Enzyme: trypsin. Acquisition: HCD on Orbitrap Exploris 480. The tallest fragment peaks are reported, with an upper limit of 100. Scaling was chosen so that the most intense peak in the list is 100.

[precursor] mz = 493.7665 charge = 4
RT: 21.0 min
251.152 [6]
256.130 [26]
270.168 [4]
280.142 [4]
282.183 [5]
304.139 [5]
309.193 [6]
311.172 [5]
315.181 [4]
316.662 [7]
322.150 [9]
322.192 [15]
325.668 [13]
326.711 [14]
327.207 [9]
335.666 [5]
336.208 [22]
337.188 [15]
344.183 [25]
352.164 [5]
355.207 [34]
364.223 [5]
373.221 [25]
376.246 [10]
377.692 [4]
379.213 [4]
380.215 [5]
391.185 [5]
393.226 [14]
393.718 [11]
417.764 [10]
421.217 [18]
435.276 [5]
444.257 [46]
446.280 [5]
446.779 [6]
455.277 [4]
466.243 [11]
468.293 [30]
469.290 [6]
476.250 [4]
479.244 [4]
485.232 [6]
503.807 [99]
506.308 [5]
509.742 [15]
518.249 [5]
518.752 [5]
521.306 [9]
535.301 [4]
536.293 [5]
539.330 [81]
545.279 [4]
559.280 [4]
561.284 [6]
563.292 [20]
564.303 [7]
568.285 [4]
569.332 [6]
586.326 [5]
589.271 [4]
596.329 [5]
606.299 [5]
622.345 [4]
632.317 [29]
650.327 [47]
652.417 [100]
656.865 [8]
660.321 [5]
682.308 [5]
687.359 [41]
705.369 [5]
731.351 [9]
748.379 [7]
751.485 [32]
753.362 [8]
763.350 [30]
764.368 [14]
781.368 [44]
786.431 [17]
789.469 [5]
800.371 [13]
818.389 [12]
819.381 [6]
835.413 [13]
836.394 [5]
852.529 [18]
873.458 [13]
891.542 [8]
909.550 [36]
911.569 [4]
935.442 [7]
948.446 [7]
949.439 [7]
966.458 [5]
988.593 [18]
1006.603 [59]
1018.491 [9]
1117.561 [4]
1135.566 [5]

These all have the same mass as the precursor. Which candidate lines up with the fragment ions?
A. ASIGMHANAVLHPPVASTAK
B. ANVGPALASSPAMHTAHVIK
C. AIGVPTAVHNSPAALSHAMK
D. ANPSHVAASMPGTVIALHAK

D fits best. Matching the b and y ions to the spectrum gives 2 for A, 2 for B, 1 for C and 20 for D.

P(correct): 0.99
Peak identities: 652.42 y6 | 503.81 y10++ | 539.33 y5 | 1006.60 y10 | 909.55 y9 | 355.21 y3 | 751.49 y7 | 468.29 y4 | 256.13 PGT internal | 336.21 y10+++ | 563.29 PSHVAA internal | 988.59 y10-H2O | 852.53 y8 | 421.22 PSHV internal | 326.71 y6++ | 393.23 ALHA internal | 835.41 b9 | 818.39 b9-NH3 | 417.76 y8-H2O++ | 376.25 y7++ | 731.35 b8-NH3 | 322.15 PSH internal | 891.54 y9-H2O | 748.38 b8 | 948.45 b10-H2O | 251.15 LH internal | 569.33 y11++ | 435.28 IALH internal | 304.14 PSH-H2O internal | 596.33 y18+++ | 606.30 b6 | 660.32 b7-NH3 | 446.28 y9-H2O++ | 352.16 b4-H2O | 966.46 b10 | 589.27 b6-NH3 | 270.17 y5++ | 455.28 y9++